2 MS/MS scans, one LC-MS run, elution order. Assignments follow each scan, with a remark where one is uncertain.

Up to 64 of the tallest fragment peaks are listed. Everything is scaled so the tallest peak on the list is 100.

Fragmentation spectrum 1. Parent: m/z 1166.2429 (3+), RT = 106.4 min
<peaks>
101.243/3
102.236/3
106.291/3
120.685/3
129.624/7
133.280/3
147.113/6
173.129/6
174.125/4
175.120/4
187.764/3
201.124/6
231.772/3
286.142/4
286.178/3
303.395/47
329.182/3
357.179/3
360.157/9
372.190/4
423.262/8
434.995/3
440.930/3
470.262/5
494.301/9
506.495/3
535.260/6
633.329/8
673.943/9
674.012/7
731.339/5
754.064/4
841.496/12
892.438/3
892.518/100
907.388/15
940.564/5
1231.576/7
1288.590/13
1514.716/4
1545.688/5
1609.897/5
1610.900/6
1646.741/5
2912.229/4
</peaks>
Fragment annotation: none made
Peptide: none found

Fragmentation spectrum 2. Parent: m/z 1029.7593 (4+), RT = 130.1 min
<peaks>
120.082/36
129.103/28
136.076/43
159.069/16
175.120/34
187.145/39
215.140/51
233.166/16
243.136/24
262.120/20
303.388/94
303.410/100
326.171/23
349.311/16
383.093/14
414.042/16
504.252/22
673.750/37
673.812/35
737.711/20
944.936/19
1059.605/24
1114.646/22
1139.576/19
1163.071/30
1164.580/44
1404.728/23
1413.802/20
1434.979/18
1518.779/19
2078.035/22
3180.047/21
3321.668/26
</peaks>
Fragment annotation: none made
Peptide: none found

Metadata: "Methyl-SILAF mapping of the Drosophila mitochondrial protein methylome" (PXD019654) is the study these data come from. The sample was taken from Drosophila melanogaster. Protease used: trypsin. Tandem mass spectra were obtained by HCD.